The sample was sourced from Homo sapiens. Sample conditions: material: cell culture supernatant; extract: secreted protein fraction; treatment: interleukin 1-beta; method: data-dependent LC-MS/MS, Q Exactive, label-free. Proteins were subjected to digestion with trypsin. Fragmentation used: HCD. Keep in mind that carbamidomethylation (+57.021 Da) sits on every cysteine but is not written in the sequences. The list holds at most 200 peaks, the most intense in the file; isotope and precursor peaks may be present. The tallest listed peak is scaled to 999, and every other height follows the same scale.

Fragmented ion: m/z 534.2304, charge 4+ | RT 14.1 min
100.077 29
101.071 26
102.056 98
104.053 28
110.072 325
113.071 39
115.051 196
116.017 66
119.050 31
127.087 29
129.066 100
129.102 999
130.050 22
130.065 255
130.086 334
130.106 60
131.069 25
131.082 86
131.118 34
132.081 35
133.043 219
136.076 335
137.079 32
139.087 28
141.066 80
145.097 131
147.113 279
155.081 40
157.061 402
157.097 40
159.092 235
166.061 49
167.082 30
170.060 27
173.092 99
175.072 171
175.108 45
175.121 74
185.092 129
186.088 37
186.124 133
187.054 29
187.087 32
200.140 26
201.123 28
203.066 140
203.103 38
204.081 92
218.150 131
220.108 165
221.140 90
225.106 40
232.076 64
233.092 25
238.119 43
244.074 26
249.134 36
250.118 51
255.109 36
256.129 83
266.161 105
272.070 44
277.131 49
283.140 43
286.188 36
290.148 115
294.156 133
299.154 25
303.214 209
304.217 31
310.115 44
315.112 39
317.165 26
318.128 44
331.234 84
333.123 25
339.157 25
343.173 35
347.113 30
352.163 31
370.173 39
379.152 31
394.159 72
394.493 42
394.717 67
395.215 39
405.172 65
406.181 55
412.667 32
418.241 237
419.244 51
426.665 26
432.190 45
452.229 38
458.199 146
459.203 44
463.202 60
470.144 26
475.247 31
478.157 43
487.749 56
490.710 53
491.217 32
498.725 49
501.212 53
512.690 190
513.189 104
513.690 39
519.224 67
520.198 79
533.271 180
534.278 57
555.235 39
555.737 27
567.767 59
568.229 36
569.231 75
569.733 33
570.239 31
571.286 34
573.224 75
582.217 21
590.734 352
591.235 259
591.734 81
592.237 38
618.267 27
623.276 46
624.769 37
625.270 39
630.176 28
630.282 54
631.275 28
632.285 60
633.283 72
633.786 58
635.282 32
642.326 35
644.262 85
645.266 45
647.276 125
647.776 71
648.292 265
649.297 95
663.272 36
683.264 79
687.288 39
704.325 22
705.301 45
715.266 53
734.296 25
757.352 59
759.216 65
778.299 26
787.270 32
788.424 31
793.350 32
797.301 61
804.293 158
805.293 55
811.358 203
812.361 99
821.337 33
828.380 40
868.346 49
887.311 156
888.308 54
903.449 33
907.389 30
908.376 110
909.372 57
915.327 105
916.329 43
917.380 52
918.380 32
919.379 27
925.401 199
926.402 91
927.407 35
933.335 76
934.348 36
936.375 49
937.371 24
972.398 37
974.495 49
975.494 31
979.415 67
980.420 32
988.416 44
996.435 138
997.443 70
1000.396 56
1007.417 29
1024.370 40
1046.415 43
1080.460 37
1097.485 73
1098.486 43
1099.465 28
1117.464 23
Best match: SDGKMWCATTANYDDDRK, probability 99%
PTMs: only the fixed ones
Chemical formula: C87H132N26O33S2
Calculated mass: 2132.8892 Da
Intensity explained: 37%
Protein match: 72 kDa type IV collagenase (MMP2, P08253)
Residues: 369-386
Ion assignments:
129.102 y1-H2O
136.076 Y immonium
130.086 y1-NH3
147.113 y1
648.292 y5
418.241 y3
159.092 W immonium
133.043 C(cam) immonium
303.214 y2
811.358 y6
925.401 y7
175.072 a2
203.066 b2
996.435 y8
908.376 y7-NH3
812.361 y6 M+1
649.297 y5 M+1
926.402 y7 M+1
1097.485 y9
997.443 y8 M+1
519.224 b5
979.415 y8-NH3
463.202 y7 2+
909.372 y7-NH3 M+1
406.181 y6 2+
630.282 y5-H2O
501.212 b5-H2O
419.244 y3 M+1
936.375 b8
498.725 y8 2+
432.190 int(DGKM)
705.301 b6
1098.486 y9 M+1
478.157 int(MWC)
315.112 int(CAT-H2O)
687.288 b6-H2O
370.173 b4-H2O
1080.460 y9-NH3
286.188 y2-NH3
663.272 b17 3+
927.407 y7 M+2
793.350 y6-H2O
137.079 Y immonium M+1
980.420 y8-NH3 M+1
304.217 y2 M+1
907.389 y7-H2O
104.053 M immonium
317.165 int(GKM)
333.123 int(CAT)
937.371 b8 M+1